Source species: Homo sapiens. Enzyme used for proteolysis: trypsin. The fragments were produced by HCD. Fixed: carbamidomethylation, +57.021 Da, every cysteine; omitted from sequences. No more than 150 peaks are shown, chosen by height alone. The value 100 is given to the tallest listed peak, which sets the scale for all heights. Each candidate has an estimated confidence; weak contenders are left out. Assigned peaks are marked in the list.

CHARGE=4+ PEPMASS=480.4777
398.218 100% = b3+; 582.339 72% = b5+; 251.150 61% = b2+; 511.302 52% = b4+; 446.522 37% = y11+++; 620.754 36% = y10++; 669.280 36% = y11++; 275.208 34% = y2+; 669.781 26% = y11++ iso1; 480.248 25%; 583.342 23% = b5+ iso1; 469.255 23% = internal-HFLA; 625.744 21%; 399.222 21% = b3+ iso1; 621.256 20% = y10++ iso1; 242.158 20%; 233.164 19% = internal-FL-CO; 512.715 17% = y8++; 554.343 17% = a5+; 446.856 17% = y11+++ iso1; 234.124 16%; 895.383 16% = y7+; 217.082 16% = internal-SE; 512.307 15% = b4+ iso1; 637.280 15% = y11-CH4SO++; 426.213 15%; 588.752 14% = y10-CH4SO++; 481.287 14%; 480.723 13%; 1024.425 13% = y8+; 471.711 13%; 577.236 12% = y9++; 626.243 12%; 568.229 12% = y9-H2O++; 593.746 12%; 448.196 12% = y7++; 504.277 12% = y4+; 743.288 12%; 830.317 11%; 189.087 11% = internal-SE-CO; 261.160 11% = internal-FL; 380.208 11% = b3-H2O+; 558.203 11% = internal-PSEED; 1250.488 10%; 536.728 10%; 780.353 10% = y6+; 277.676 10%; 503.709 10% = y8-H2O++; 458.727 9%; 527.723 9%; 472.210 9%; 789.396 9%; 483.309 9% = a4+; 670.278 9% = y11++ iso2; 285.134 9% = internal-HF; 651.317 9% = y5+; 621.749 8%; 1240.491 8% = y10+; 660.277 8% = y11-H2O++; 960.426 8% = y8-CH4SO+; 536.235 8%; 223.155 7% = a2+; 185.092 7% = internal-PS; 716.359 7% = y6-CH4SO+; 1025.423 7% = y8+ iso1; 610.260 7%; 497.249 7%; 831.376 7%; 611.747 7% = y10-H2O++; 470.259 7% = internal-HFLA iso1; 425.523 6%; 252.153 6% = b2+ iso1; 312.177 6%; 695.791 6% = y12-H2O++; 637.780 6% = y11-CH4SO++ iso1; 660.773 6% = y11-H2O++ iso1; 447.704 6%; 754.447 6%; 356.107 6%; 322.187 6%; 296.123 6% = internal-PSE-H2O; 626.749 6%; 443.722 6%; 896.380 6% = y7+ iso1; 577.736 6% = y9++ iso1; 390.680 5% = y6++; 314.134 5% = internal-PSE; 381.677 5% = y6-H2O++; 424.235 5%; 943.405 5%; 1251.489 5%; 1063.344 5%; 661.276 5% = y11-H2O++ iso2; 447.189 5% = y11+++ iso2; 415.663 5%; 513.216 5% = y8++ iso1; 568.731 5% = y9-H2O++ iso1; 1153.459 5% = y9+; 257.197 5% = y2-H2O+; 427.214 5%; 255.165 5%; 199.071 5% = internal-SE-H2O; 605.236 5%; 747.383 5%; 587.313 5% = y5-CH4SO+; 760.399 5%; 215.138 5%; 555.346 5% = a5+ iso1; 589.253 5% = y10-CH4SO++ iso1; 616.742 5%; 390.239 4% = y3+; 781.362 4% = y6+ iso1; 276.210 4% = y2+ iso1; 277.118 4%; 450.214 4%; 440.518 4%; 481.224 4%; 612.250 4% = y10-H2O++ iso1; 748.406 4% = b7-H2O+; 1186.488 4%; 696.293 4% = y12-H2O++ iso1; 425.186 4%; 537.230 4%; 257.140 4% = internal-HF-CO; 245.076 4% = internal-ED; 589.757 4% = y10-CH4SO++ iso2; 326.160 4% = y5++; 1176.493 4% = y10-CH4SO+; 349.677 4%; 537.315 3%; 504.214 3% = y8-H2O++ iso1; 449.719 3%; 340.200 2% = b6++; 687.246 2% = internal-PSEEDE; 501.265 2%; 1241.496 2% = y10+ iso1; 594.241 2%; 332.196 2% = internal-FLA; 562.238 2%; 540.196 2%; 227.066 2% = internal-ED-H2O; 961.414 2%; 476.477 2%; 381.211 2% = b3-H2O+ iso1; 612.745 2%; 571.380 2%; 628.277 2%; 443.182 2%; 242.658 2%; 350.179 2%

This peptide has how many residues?
16 residues in total.

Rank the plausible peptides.
LHFLAPSEEDEM[+15.9949]NDKK (0.99)

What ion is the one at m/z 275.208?
The m/z 275.208 peak is y2+, meaning the last 2 residues (KK), charge 1+.

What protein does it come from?
Prolyl 3-hydroxylase OGFOD1 (OGFOD1, Q8N543), residues 365 to 380.

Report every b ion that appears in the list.
b2, b3, b4, b5 and b6.

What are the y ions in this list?
y2, y3, y4, y5, y6, y7, y8, y9, y10 and y11.